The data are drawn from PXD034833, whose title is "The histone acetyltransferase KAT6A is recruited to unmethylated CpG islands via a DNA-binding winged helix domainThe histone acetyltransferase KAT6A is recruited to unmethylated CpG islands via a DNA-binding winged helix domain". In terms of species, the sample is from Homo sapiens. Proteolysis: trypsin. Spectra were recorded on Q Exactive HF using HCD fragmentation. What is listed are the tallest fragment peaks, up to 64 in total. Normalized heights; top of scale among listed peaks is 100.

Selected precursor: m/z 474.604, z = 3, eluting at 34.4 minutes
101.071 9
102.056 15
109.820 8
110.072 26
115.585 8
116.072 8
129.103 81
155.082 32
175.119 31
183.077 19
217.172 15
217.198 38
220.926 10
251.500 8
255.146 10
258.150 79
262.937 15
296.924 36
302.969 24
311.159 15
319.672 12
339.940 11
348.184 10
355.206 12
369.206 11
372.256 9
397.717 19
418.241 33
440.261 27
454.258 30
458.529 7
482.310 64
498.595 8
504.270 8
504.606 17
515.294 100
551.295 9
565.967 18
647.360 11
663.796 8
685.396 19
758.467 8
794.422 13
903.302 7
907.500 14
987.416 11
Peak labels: 175.119 [y1 +R], 418.241 [y4 +GVS], 515.294 [y5 +P], 258.150 [y5(2+)], 685.396 [y7 +GL], 647.360 [y12(2+)], 319.672 [b5(2+)], 369.206 [b6(2+) +V], 794.422 [b7 +G], 397.717 [b7(2+)], 907.500 [b8 +L], 454.258 [b8(2+)], 311.159 [b5-NH3(2+)], 155.082 [int. PG], 110.072 [immonium H]
What it could be:
* KTRHDVGLPGVSR, 0.99
PTMs: none
Taxon: Homo sapiens
Order not fixed by the main ion series: T2-D5, G10-S12